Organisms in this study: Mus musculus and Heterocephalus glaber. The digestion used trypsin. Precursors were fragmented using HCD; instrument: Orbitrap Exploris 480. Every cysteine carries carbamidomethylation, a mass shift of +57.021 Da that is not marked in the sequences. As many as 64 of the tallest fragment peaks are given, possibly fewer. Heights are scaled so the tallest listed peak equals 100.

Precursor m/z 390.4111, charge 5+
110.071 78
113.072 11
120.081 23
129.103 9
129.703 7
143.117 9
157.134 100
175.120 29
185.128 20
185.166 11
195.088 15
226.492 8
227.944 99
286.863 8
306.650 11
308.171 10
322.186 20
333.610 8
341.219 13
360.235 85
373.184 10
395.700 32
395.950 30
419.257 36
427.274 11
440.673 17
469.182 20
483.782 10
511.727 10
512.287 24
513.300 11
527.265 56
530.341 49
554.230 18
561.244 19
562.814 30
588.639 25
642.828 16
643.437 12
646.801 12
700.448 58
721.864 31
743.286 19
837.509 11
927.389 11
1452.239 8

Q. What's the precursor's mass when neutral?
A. In daltons, 1947.019, from (m/z − 1.00728) × 5.

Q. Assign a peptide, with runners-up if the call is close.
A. ALALHGTCTGEHGIGIGKR
Conf.: 0.99

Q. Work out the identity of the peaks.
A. 157.134 [a2]; 360.235 [y3]; 110.071 [imm H]; 700.448 [y7]; 527.265 [y15+++]; 530.341 [y5]; 419.257 [y8++]; 721.864 [y14++]; 562.814 [y11++]; 175.120 [y1]; 588.639 [y17+++]; 512.287 [y10++]; 185.128 [b2]; 322.186 [internal-ALH]; 642.828 [y12++]; 195.088 [internal-HG]; 341.219 [internal-GIGI]; 837.509 [y8]; 308.171 [internal-LHG]; 483.782 [y9++]

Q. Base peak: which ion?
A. For m/z 157.134, the assignment is a2: the first 2 residues (AL), charge 1+, minus CO.

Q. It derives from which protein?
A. Probable D-lactate dehydrogenase, mitochondrial (LDHD, A0A0N8EUS0, Heterocephalus glaber), residues 432 to 450 (not unique: other genes encoding it, 1).